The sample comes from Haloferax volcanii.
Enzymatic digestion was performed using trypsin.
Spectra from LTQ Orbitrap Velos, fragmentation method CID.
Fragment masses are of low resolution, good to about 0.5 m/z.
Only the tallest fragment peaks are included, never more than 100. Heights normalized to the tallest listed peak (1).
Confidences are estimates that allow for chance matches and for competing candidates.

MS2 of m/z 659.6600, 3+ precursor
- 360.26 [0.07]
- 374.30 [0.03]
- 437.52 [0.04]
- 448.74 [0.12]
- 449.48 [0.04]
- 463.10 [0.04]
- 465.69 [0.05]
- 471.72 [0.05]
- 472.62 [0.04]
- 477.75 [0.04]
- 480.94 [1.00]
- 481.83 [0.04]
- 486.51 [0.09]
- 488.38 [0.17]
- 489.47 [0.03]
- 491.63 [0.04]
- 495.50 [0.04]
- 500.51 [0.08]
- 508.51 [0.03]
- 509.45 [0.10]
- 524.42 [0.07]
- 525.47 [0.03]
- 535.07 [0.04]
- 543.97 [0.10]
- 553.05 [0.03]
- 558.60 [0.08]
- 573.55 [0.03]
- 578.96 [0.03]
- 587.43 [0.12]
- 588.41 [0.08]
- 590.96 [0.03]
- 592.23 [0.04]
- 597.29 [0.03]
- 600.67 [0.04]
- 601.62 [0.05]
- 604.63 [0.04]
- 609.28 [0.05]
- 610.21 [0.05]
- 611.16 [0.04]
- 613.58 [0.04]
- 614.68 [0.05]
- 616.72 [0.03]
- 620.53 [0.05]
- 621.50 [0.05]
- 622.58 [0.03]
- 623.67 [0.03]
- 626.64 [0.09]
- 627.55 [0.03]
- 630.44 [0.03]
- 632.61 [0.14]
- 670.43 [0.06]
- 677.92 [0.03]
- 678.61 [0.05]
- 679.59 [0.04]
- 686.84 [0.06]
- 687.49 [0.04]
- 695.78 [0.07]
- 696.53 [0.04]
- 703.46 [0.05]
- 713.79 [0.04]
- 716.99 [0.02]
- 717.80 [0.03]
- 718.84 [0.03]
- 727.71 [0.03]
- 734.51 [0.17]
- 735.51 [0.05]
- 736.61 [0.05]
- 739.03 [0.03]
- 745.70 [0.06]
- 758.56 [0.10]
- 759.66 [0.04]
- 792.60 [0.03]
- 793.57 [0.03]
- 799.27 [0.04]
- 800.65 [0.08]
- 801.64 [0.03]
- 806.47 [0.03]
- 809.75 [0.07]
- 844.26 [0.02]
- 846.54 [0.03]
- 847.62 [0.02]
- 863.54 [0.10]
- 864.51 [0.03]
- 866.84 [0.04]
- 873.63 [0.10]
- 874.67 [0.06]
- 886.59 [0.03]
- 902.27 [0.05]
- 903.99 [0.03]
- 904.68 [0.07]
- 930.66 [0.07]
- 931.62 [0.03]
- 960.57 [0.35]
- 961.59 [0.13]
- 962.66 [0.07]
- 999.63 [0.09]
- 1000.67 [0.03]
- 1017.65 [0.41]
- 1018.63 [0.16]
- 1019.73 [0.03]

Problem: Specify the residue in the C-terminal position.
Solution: Arginine (R).

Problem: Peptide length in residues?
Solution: A total of 19 residues.

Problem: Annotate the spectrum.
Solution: 360.26 y3, 480.94 y8²⁺, 488.38 y4, 489.47 y4 iso1, 500.51 b11-H2O²⁺, 509.45 b11²⁺, 543.97 y10-H2O²⁺, 587.43 y5, 734.51 y6, 735.51 y6 iso1, 758.56 b8, 759.66 b8 iso1, 863.54 y7, 864.51 y7 iso1, 873.63 b9, 874.67 b9 iso1, 930.66 b10, 931.62 b10 iso1, 960.57 y8, 961.59 y8 iso1, 999.63 b11-H2O, 1000.67 b11-H2O iso1, 1017.65 b11, 1018.63 b11 iso1

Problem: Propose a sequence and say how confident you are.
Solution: GIGRGFGLDGSPEM[+15.9949]VQNAR 99%

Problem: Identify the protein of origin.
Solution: Class I SAM-dependent methyltransferase (JK351_06460, A0A8T5C9S0), residues 61 to 79; the same sequence is also encoded elsewhere (other genes: 2).

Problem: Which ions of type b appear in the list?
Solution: b8, b9, b10 and b11.

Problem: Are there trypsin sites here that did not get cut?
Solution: No cut occurred after R4, so the count is 1.